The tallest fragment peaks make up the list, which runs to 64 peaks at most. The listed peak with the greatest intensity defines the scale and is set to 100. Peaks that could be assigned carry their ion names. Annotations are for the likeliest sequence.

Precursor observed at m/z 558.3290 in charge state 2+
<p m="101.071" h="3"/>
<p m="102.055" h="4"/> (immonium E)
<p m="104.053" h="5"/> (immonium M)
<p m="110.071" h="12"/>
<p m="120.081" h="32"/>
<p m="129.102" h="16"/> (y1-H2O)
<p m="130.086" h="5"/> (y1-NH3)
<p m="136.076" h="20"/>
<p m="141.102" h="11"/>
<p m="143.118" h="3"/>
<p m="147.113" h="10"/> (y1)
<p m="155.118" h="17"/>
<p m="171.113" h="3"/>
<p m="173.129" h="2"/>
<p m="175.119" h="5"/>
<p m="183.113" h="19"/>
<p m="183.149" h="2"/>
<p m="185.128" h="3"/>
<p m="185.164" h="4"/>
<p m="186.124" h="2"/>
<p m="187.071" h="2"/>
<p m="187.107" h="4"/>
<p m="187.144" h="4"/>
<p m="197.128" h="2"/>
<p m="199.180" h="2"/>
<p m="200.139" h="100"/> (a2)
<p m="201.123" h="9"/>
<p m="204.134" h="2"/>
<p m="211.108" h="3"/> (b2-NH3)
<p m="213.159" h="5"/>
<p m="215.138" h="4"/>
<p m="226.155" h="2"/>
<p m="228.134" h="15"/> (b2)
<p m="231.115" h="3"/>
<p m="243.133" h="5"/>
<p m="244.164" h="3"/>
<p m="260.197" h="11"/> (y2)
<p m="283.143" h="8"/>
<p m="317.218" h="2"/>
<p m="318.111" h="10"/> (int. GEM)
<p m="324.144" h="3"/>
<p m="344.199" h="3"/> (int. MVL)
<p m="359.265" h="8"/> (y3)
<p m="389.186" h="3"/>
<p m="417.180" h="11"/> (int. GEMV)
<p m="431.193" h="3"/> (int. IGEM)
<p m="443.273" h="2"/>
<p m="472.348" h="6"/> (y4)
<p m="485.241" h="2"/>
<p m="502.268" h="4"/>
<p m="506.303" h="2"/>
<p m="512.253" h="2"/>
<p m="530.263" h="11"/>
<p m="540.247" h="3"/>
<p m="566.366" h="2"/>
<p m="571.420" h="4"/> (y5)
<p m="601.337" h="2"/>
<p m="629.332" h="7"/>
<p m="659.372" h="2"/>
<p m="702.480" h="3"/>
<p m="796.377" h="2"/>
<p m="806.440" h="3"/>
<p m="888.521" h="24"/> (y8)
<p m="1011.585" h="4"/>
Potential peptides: {"NIGEMVLVLK": "99%"}
Molecular formula: C50H90N12O14S | Calculated monoisotopic mass: 1114.6420 Da | Explained intensity: 48% | Bond coverage: 6 of 9 | From protein: Coatomer subunit beta (betaCOP, P45437) | Position in protein: 350-359 | Organism: Drosophila melanogaster | Measured neutral mass: 1114.643 Da

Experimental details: The biological source of the sample is Drosophila melanogaster. For digestion, trypsin was used. Setup: Q Exactive, HCD.